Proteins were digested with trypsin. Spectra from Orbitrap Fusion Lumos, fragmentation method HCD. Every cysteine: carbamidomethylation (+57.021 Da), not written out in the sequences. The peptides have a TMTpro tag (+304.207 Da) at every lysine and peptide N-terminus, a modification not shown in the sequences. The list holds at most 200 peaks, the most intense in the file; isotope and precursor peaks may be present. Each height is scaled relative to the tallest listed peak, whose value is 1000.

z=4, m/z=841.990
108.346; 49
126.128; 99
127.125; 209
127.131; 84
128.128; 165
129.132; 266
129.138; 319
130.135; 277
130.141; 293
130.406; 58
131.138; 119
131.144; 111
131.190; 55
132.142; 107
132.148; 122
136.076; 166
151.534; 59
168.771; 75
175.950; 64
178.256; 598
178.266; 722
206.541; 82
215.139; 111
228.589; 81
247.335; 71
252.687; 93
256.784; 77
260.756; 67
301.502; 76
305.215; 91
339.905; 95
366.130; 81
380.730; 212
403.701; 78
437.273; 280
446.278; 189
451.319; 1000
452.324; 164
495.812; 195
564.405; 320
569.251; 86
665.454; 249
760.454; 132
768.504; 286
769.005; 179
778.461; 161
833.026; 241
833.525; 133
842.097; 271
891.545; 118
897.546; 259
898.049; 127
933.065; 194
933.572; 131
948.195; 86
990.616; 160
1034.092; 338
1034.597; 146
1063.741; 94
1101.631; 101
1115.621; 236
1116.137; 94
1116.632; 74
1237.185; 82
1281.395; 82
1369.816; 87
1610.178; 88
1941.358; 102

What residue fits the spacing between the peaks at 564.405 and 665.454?
It works out to 101.049, which fits threonine (T) (residue mass 101.048).

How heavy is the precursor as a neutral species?
3363.931 Da; that is (m/z − 1.00728) times 4.

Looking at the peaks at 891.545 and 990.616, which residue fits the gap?
It works out to 99.071, which fits valine (V) (residue mass 99.068).

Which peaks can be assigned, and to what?
y1	451.319
b14++	1034.092
y2	564.405
reporter	129.138
reporter	130.141
b9++	768.504
reporter	130.135
reporter	129.132
b11++	897.546
y3	665.454
b10++	833.026
b15++	1115.621
reporter	127.125
b12++	933.065
b9++ iso1	769.005
imm(Y)	136.076
reporter	128.128
y1 iso1	452.324
b5	778.461
b7	990.616
b14++ iso1	1034.597
b10++ iso1	833.525
b5-H2O	760.454
b12++ iso1	933.572
b11++ iso1	898.049
reporter	132.148
reporter	131.138
b6	891.545
int TI	215.139
reporter	131.144
reporter	132.142
reporter	126.128
tag ion	305.215
reporter	127.131
int SDY	366.130

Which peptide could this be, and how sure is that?
GTTITLVLKEEASDYLELDTIK (0.99)

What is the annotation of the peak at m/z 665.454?
mz=665.454; ion=y3; description=the last 3 residues (TIK), charge 1+

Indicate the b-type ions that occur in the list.
b5, b6, b7, b9, b10, b11, b12, b14 and b15.

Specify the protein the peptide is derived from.
Endoplasmin (Hsp90b1, P08113), residues 244 to 265.

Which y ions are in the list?
y1, y2 and y3.